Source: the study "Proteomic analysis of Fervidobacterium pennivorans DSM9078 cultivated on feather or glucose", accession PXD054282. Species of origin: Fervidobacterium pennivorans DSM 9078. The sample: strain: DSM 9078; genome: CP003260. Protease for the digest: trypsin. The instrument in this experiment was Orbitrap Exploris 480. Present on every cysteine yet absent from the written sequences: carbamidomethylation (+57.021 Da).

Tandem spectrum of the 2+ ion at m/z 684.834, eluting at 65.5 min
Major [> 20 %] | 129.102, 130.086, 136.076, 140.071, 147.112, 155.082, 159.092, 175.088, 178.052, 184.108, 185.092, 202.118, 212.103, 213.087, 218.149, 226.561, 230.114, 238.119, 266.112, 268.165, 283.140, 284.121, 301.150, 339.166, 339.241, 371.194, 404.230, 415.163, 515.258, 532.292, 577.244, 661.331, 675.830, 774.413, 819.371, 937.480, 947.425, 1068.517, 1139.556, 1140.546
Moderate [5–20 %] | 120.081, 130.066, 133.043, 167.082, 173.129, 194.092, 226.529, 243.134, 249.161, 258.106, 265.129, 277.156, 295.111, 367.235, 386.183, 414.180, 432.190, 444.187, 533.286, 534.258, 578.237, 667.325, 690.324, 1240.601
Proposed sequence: QTAMYIEQWAK - 99%
Modifications: none; Formula: C62H93N15O18S; Cleavages seen: 10 of 10; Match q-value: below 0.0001; Precursor neutral mass: 1367.653 Da
Matched peaks:
129.102,y1-18
130.086,y1-17
136.076,imm. Y
147.112,y1
159.092,imm. W
202.118,a2
212.103,b2-18
213.087,b2-17
218.149,y2
230.114,b2
243.134,int. IE
249.161,int. YI-28
258.106,int. EQ
277.156,int. YI
283.140,b3-18
284.121,b3-17
295.111,int. MY
301.150,b3
371.194,int. IEQ
386.183,int. QWA
404.230,y3
414.180,b4-18
415.163,b4-17
432.190,b4
444.187,int. EQW
515.258,y4-17
532.292,y4
534.258,int. YIEQ
577.244,b5-18
661.331,y5
675.830,prec-18^2
690.324,b6-18
774.413,y6
819.371,b7-18
937.480,y7
947.425,b8-18
1068.517,y8
1139.556,y9
1240.601,y10